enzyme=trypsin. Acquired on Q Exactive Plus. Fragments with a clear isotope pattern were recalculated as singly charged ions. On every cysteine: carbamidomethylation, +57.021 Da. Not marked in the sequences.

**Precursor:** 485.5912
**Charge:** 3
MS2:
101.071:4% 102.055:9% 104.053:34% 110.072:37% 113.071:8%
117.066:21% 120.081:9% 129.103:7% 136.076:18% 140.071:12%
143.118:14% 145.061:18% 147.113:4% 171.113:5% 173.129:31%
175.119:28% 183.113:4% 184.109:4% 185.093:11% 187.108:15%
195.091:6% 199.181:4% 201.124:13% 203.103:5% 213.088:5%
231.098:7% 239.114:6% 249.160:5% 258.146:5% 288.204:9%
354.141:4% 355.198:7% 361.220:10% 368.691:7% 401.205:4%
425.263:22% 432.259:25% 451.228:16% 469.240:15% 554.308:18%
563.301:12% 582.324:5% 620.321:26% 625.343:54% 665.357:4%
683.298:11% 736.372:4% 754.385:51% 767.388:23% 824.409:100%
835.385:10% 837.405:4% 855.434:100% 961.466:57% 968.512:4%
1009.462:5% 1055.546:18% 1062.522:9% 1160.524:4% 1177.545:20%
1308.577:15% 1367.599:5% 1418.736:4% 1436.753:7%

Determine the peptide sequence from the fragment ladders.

A neutral mass of 1453.752 Da follows from the precursor at m/z 485.5912 with charge 3+.

y ladder, starting at 19.018 for water plus a proton, read from the C-terminus:
y1 175.119: +156.101 = R
y2 288.204: +113.085 = L/I
y3 425.263: +137.059 = H
y4 554.308: +129.045 = E
y5 625.343: +71.035 = A
y6 754.385: +129.042 = E
y7 855.434: +101.049 = T
y8 968.512: +113.078 = L/I
y9 1055.546: +87.034 = S
The last y ion falls 399.21 short of MH+, which corresponds to a gap that this step does not resolve

Result: [399.21 Da]SLTEAEHLR, incomplete where a mass is shown. Read L as L or I.

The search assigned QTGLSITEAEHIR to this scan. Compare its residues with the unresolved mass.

399.21: QTGL, 399.212 by calculation
Calculated mass 1453.753 Da; observed 1453.752 Da.

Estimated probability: 99%
Assigned peaks: 175.119: y(1), 288.204: y(2), 425.263: y(3), 554.308: y(4), 625.343: y(5), 754.385: y(6), 855.434: y(7), 968.512: y(8), 1055.546: y(9), 736.372: y(6)-18, 368.691: y(6)-18(2+), 213.088: b(2)-17, 469.240: b(5)-18, 582.324: b(6)-18, 101.071: a(1), 258.146: int GLS, 451.228: int AEHI, 102.055: imm E, 110.072: imm H